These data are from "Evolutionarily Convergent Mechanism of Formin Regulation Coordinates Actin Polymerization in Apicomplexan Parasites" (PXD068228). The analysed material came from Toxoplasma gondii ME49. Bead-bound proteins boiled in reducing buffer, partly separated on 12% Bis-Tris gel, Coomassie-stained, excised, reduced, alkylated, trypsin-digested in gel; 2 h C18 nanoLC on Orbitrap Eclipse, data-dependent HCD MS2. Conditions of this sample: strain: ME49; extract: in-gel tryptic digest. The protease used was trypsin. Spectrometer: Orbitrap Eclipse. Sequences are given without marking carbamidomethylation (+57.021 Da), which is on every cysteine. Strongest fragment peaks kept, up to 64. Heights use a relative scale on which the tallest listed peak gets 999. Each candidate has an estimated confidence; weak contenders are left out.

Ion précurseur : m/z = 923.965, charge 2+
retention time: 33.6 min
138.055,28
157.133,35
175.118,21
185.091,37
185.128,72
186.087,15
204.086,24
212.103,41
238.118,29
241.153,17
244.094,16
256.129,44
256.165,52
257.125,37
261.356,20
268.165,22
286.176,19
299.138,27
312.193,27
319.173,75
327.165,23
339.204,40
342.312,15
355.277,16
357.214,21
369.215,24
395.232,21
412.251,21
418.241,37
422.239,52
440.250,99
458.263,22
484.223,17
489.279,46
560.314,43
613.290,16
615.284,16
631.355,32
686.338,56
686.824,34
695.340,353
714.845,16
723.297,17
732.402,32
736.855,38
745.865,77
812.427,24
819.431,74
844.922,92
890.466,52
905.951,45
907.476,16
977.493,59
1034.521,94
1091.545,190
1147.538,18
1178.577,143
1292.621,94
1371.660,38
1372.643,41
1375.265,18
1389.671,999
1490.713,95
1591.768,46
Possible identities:
- ALATTPNSGGSASTAAAVGSR: confident, 99%
Mods: none; Share of listed intensity explained: 81%; Backbone bonds with an ion: 18 of 20; Source protein: PGAP1 family protein (TGME49_205040, S8GDV6); Position in protein: 655-675; Taxon: Toxoplasma gondii; Observed mass: 1845.915 Da
Peaks accounted for:
157.133	a2
175.118	y1
185.128	b2
212.103	int(PN)
256.165	b3
268.165	int(LAT-H2O)
286.176	int(LAT)
299.138	int(PNS)
319.173	y3
339.204	b4-H2O
357.214	b4
418.241	y4
440.250	b5-H2O
458.263	b5
489.279	y5
560.314	y6
631.355	y7
686.338	y16-H2O²⁺
686.824	y16-NH3²⁺
695.340	y16²⁺
732.402	y8
736.855	y17-H2O²⁺
745.865	y17²⁺
819.431	y9
890.466	y10
977.493	y11
1034.521	y12
1091.545	y13
1178.577	y14
1292.621	y15
1371.660	y16-H2O
1372.643	y16-NH3
1389.671	y16
1490.713	y17
1591.768	y18